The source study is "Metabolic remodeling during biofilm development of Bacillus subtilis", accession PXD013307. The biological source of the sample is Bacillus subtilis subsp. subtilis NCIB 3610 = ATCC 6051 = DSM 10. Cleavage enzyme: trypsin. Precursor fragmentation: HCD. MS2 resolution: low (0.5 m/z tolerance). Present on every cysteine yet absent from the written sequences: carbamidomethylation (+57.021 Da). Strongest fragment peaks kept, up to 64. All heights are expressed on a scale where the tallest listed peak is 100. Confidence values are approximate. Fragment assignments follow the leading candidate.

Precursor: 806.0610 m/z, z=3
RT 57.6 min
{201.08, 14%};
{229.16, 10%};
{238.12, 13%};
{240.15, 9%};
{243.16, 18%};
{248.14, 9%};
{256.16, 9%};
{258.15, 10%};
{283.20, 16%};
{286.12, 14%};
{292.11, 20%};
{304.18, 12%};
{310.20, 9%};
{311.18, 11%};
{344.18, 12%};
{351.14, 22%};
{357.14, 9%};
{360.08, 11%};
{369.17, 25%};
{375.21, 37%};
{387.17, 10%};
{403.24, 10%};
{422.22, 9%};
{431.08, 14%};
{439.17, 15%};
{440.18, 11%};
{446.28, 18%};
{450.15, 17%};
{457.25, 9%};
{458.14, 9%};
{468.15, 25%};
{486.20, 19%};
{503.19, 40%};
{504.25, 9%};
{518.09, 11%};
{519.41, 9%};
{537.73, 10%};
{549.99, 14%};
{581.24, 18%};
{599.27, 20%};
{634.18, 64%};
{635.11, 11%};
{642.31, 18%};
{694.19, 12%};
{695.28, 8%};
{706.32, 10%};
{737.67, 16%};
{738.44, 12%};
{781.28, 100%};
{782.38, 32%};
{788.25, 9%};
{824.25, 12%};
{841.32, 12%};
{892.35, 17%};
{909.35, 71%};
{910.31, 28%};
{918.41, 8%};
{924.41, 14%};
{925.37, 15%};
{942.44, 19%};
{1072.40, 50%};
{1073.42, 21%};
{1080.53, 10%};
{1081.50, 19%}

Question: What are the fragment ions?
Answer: 258.15 (a3), 286.12 (b3), 304.18 (y2), 357.14 (y3-H2O or b7++), 375.21 (y3), 387.17 (b4), 468.15 (b5-H2O), 486.20 (b5), 503.19 (y4), 504.25 (y4 isotope), 581.24 (b6-H2O), 599.27 (b6 or b12++), 634.18 (y5), 635.11 (y5 isotope), 781.28 (y6), 782.38 (y6 isotope), 788.25 (y13++), 841.32 (b8), 892.35 (y7-NH3 or b16++), 909.35 (y7), 910.31 (y7 isotope), 924.41 (b9-H2O), 925.37 (b9-NH3), 942.44 (b9), 1072.40 (y8), 1073.42 (y8 isotope)

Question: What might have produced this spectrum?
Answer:
- EGVTVLNQTPSAFYQFMQAER	secure

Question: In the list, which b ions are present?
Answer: b3, b4, b5, b8 and b9.

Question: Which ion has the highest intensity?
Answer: The peak at m/z 781.28 is the ion y6, which here means the last 6 residues (FMQAER), charge 1+.

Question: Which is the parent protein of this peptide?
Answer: Dimodular nonribosomal peptide synthase (dhbF, P45745), residues 1755 to 1775.

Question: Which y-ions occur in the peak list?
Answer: y2, y3, y4, y5, y6, y7, y8 and y13.